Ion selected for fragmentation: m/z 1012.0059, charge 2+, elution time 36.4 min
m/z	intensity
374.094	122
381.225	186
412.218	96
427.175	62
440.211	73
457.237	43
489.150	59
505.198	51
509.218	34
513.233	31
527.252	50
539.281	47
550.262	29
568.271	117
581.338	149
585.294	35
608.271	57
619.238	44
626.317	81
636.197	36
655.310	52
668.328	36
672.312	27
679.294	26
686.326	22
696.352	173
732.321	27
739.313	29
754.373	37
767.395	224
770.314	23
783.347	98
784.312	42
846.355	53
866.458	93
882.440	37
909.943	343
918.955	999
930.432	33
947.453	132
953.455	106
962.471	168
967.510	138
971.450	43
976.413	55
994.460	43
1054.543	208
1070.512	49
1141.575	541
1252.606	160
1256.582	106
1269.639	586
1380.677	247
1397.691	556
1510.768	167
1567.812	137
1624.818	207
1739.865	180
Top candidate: VSPDGGLQQSSTVADSISFK
Estimated confidence: 99%
Modified residues: none | Chemical formula: C86H139N23O33 | Mass error: +3.3 ppm | Explained intensity: 75% | Cleavages seen: 15 of 19 | Protein: 2-oxoadipate dioxygenase/decarboxylase, chloroplastic (At1g07040, Q9LMJ7) | Species: Arabidopsis thaliana | Residues the ladder does not order: S16-K20
Fragment annotation:
- 513.233: b6
- 568.271: internal PDGGLQ
- 581.338: y5
- 626.317: b7
- 696.352: y6
- 754.373: b8
- 767.395: y7
- 866.458: y8
- 882.440: b9
- 909.943: y18-H2O++
- 918.955: y18++
- 953.455: y19-H2O++
- 962.471: y19++
- 967.510: y9
- 1054.543: y10
- 1141.575: y11
- 1252.606: y12-NH3
- 1269.639: y12
- 1380.677: y13-NH3
- 1397.691: y13
- 1510.768: y14
- 1567.812: y15
- 1624.818: y16
- 1739.865: y17

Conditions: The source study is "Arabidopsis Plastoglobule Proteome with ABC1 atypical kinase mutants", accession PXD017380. The sample was obtained from Arabidopsis thaliana. Sample details: strain: Col-0; time: 2.5 weeks growth; medium: soil, 16 hour photoperiod. The proteins were cleaved with trypsin. Data were collected on Q Exactive.